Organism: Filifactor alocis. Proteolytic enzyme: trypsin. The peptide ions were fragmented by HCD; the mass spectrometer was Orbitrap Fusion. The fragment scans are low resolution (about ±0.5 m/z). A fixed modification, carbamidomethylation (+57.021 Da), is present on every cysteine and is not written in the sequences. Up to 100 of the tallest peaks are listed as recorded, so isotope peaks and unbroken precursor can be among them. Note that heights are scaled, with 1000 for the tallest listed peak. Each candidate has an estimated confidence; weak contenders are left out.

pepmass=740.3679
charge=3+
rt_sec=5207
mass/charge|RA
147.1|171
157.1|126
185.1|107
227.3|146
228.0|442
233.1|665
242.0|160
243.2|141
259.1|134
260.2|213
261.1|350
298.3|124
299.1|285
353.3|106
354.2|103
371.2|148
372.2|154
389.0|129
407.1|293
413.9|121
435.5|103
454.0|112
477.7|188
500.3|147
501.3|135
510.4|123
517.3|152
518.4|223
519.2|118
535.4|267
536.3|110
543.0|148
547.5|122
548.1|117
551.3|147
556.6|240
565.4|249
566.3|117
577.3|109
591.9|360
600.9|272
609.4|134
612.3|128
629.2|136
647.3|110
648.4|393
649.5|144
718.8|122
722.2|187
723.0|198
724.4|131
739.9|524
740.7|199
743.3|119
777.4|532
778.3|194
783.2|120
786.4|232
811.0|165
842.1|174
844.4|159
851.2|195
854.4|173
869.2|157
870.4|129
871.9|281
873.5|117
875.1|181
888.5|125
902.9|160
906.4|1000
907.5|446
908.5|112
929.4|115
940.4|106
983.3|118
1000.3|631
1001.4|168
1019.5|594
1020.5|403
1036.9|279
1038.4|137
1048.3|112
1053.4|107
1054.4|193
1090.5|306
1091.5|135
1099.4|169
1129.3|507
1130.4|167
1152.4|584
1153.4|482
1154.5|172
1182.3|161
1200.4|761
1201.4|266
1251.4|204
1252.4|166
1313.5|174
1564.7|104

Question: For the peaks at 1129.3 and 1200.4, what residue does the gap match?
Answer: Difference 71.1, in line with alanine (A) (residue mass 71.0).

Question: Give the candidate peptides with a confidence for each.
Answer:
1. FLEEHSEQEALEELQFLK, probability 99%

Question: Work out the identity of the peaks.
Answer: 147.1 y1, 233.1 a2, 260.2 y2, 261.1 b2, 372.2 b6++ or b3-H2O, 407.1 y3, 510.4 y8++, 535.4 y4, 536.3 y4 iso1, 565.4 b9++, 591.9 b10-H2O++, 600.9 b10++, 648.4 y5, 649.5 y5 iso1, 743.3 b6, 777.4 y6, 778.3 y6 iso1, 786.4 b13++, 851.2 y14++, 906.4 y7, 907.5 y7 iso1, 983.3 b8-NH3, 1000.3 b8, 1019.5 y8, 1020.5 y8 iso1, 1036.9 b17++ or y17++, 1090.5 y9, 1091.5 y9 iso1, 1129.3 b9, 1130.4 b9 iso1, 1200.4 b10, 1201.4 b10 iso1, 1313.5 b11

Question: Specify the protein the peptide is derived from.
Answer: Phosphonate metabolism protein PhnM (HMPREF0389_01222, D6GSY5), residues 101 to 118.

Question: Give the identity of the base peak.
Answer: m/z: 906.4 | Ion: y7 | Description: the last 7 residues (EELQFLK), charge 1+